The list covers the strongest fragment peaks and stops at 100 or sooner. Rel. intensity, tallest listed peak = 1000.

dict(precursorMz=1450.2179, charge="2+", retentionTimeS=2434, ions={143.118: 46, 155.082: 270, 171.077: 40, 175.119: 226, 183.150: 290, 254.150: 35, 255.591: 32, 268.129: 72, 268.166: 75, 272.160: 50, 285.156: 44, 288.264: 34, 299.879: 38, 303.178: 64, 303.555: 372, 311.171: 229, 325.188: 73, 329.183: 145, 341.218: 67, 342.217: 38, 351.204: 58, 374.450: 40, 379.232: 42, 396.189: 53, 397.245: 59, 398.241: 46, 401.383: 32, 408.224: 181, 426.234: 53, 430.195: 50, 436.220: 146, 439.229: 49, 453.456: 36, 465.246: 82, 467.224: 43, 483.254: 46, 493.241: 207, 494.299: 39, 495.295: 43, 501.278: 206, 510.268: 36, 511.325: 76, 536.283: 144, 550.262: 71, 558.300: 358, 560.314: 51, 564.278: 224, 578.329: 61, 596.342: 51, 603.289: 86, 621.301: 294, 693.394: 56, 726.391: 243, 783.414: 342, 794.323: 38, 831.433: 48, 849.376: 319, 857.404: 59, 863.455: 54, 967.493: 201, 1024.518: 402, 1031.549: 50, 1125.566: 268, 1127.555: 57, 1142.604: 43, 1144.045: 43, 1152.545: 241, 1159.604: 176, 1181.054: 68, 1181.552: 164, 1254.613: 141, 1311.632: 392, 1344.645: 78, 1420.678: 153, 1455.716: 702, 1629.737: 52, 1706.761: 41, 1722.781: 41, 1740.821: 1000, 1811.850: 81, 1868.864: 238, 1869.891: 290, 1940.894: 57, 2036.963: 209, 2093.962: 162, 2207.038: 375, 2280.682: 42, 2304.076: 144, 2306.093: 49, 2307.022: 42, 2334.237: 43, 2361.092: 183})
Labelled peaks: none
Peptide call: unknown

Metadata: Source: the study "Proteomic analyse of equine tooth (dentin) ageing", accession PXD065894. The material is from Equus caballus. Proteolytic enzyme: trypsin. Note that the instrument was Q Exactive HF.